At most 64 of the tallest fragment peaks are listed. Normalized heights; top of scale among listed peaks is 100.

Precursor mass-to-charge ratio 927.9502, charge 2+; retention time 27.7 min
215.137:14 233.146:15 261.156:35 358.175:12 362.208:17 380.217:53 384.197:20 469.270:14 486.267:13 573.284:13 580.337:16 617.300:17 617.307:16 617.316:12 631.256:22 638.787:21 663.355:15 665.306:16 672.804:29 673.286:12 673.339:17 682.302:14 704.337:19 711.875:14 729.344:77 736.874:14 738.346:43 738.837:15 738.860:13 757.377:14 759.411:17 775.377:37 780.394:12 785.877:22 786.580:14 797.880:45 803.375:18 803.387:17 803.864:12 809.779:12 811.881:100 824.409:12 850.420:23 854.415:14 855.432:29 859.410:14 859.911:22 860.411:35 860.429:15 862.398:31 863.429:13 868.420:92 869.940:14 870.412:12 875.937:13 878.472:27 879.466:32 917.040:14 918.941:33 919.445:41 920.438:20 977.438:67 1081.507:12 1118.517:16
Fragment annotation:
y2+	233.146
y3+	380.217
y5+	580.337
y8+	878.472
b4+	358.175
b5+	486.267
b6+	617.307
b7+	704.337
b8+	775.377
b9+	862.398
b10+	977.438
b15++	738.346
b16++	811.881
b17++	868.420
y2-H2O+	215.137
y3-H2O+	362.208
b8-H2O+	757.377
b14-H2O++	672.804
b14-NH3++	673.286
b15-H2O++	729.344
b16-NH3++	803.375
b17-H2O++	859.410
b17-NH3++	859.911
precursor-H2O++	918.941
precursor-NH3++	919.445
b17-NH3++ isotope	860.411
Top hit: GAQTKMSASDPNSSIFLT (confidence 99%)
Bonds covered: 11 of 17 | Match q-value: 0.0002 | Taxon: Mus musculus | Stretches of unproven order: G1-T4, P11-S13, S14-I15

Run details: Organism: Mus musculus. Conditions of this sample: material: pancreas; extract: endogenous peptide extract. Enzyme: none (no digestion step). MS/MS acquired on timsTOF HT.